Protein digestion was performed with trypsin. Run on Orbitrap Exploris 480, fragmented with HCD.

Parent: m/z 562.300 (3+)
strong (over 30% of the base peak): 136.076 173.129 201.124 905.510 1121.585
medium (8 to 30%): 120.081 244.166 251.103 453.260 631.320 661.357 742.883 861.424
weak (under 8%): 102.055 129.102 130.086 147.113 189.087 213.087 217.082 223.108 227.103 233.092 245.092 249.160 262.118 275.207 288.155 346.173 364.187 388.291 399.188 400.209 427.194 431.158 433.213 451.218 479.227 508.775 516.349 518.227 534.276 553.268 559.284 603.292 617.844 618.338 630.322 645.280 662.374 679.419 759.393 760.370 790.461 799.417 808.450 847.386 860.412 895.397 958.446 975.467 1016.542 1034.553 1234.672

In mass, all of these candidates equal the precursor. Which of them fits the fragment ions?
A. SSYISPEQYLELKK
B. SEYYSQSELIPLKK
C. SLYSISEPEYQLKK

The answer is SLYSISEPEYQLKK, option C.

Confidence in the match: 0.99
Explained peaks:
immonium E	102.06
y1-H2O	129.10
y1-NH3	130.09
immonium Y	136.08
y1	147.11
a2	173.13
internal SE-CO	189.09
b2	201.12
internal SE	217.08
internal YS-CO	223.11
internal EP	227.10
internal YS-H2O	233.09
internal YS	251.10
y2	275.21
internal SIS	288.16
b3-H2O	346.17
b3	364.19
y3	388.29
b4-H2O	433.21
b4	451.22
y7++	453.26
y8-H2O++	508.78
y4	516.35
internal PEYQ	518.23
y10++	617.84
y11++	661.36
y5	679.42
y12++	742.88
y13++	799.42
y6	808.45
y7	905.51
y8-H2O	1016.54
y8	1034.55
y9	1121.59
y10	1234.67